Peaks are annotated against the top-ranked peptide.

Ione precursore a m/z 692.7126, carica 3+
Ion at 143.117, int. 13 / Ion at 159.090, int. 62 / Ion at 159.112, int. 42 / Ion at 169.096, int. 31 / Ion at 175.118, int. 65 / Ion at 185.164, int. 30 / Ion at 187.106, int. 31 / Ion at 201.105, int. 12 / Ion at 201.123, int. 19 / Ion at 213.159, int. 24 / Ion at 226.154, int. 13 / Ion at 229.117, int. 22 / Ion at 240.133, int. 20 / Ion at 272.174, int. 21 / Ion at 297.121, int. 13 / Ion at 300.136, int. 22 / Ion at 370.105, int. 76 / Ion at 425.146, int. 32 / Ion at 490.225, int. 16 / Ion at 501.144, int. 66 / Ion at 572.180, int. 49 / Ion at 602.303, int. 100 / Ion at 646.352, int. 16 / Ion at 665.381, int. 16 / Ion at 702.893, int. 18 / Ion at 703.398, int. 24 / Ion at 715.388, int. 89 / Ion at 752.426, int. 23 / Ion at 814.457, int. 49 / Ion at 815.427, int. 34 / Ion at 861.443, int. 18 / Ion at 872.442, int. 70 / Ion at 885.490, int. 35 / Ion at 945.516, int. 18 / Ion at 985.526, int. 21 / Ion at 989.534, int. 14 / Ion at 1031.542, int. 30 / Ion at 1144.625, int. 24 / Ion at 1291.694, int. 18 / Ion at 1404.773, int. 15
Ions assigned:
  175.118 y1
  159.112 a2
  885.490 b17-NH3^2
  169.096 b2-H2O
  187.106 b2
  1031.542 y9
  1144.625 y10
  703.398 y12^2 M+1
  752.426 y13^2
  240.133 b3-H2O
  702.893 y12^2
  861.443 y7
  1291.694 y11
  945.516 y17^2
  490.225 y4
  646.352 y11^2
  1404.773 y12
Likeliest peptide: VSASDLVLFLGLKKDEADR
Certainty: 99%
Error: -5.0 ppm | Bonds covered: 9 of 18 | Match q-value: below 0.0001 | Measured neutral mass: 2075.116 Da | Order taken from the database: V1-S2, A3-L6, G11-L12, K13-D15, E16-D18

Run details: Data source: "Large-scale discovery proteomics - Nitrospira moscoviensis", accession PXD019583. Sample species: Nitrospira moscoviensis. Sample details: run type: fraction series; strain: M-1; genome: NZ_CP011801.1; material: cells; medium: NOB mineral salts medium with nitrite; setting: membrane bioreactor, steady state; extract: soluble protein fraction, high pH reversed-phase fractionated; fraction: high pH fraction 6. The digestion used trypsin. Note that the instrument was Q Exactive.